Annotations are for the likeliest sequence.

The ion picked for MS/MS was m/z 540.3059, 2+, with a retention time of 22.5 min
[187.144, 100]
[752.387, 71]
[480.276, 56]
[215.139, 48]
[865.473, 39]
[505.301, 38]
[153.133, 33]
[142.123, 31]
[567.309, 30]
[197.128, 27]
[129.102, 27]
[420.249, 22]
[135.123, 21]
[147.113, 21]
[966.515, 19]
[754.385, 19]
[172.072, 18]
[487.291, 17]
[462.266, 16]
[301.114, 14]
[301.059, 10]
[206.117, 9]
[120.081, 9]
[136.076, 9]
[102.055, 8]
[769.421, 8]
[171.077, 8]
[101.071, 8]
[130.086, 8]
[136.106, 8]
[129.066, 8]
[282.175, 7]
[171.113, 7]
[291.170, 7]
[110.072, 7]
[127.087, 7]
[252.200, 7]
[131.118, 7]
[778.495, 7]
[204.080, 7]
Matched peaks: [(153.133, "y(1)"), (282.175, "y(2)"), (480.276, "y(4)"), (567.309, "y(5)"), (752.387, "y(7)"), (865.473, "y(8)"), (966.515, "y(9)"), (215.139, "b(2)"), (135.123, "y(1)-H2O"), (136.106, "y(1)-NH3"), (462.266, "y(4)-H2O"), (197.128, "b(2)-H2O"), (187.144, "a(2)"), (171.113, "int. IG"), (101.071, "imm Q"), (102.055, "imm E")]
Possible sequences:
* ITIGQSPTEK(+6) [99%]
PTMs: a heavy SILAC label on K10; Share of listed intensity explained: 61%; Backbone bonds with an ion: 7 of 9; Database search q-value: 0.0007; From protein: C-1-tetrahydrofolate synthase, cytoplasmic (Mthfd1, Q922D8); Observed mass: 1078.597 Da

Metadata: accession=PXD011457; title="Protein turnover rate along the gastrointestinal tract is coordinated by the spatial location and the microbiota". The origin of the sample is Mus musculus. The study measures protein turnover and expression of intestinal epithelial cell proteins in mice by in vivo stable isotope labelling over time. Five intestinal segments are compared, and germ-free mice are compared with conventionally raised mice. Cleaved with trypsin. Precursor fragmentation: HCD.